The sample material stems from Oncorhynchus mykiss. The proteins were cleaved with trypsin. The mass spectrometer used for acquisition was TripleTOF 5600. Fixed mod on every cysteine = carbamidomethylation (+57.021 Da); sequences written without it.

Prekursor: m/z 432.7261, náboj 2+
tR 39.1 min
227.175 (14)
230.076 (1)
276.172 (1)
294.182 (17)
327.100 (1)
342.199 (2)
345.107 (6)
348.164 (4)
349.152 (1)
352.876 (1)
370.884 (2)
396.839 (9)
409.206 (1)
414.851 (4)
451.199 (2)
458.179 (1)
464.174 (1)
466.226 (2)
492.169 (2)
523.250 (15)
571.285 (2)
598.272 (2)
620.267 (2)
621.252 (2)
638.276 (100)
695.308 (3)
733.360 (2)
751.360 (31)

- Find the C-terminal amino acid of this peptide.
  It is lysine (K).

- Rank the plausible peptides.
    LLDGGDFK (99%)

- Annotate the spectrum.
  294.182  y2
409.206  y3
466.226  y4
523.250  y5
638.276  y6
751.360  y7
227.175  b2
342.199  b3
276.172  y2-H2O
620.267  y6-H2O
621.252  y6-NH3
733.360  y7-H2O
230.076  int DGG